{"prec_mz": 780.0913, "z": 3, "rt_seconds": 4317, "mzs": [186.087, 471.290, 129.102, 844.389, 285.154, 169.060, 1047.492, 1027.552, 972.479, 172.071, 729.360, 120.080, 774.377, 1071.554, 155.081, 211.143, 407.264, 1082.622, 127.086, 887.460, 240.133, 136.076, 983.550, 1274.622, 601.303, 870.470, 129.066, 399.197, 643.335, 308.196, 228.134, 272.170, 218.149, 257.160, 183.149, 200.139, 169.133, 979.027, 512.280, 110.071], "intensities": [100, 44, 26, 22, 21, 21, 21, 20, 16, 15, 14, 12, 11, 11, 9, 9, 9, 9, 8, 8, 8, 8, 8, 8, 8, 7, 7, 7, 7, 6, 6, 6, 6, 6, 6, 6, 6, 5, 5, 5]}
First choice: GQVPPLVTTNFLVKDQGNASPR, 90%
Chemical formula: C103H168N30O32 | Theoretical neutral mass: 2337.2441 Da | Precursor error: +3.4 ppm | Share of listed intensity explained: 60% | Cleavages seen: 9 of 21 | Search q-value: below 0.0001 | Taxon: Homo sapiens | Observed mass: 2337.252 Da
Peak identities: b2 at 186.087, y8 at 844.389, b3 at 285.154, b2-NH3 at 169.060, y19²⁺ at 1027.552, y9 at 972.479, int GN at 172.071, y7 at 729.360, F immonium at 120.080, y10 at 1071.554, int PL at 211.143, int VPPL at 407.264, y6 at 601.303, int PPL at 308.196, int QV at 228.134, y2 at 272.170, a3 at 257.160, int PL-CO at 183.149, int QV-CO at 200.139, y18²⁺ at 979.027

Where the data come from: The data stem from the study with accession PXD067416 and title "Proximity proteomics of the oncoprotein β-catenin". Sample: Homo sapiens. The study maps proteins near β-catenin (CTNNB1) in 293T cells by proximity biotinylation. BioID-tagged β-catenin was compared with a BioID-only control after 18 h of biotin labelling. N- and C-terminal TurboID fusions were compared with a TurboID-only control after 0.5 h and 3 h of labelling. The sample: strain: HEK293T; material: cells, streptavidin pull-down of biotinylated proteins; treatment: biotin; dose: 500 µM biotin; time: 3 h biotin labelling; medium: DMEM with 10% fetal bovine serum. Peptides were generated by digestion with trypsin. The instrument in this experiment was LTQ Orbitrap Velos; ions were fragmented by HCD.